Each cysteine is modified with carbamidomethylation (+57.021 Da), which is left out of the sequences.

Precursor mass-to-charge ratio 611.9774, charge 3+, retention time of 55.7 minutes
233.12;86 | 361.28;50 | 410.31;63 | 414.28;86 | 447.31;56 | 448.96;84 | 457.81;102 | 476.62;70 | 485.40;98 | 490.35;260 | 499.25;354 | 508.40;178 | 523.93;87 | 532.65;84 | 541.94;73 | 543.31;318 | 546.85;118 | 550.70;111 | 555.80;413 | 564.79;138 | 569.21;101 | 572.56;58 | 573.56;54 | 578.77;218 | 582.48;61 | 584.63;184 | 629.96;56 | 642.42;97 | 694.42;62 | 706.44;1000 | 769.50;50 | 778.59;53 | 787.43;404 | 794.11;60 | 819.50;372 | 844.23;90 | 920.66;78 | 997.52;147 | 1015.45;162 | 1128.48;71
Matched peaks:
361.28	y3
706.44	y6
819.50	y7
410.31	y7²⁺
920.66	y8
629.96	y11²⁺
694.42	y12²⁺
787.43	y13²⁺
844.23	y14²⁺
447.31	b3
414.28	b6²⁺
457.81	b7²⁺
1015.45	b8
1128.48	b9
564.79	b9²⁺
794.11	b13²⁺
490.35	y4-H2O
778.59	y13-H2O²⁺
448.96	b7-H2O²⁺
997.52	b8-H2O
499.25	b8-H2O²⁺
555.80	b9-H2O²⁺
233.12	a2
508.40	y4 or b8²⁺
Peptide matches:
1) M(ox)LWEHNSTIVVM(ox)LTK 0.99
Theoretical neutral mass: 1832.9165 Da | Error: -3.3 ppm | Explained intensity: 71% | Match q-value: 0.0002

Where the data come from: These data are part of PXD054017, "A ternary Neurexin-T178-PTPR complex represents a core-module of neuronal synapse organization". The study covers Mus musculus and Rattus norvegicus. Recorded for this sample: material: brain membrane fraction; treatment: affinity purification with anti-NRX1-3; method: Orbitrap Elite, CID top10. Proteolytic enzyme: trypsin. The peptide ions were fragmented by CID. The fragment scans are low resolution (about ±0.5 m/z).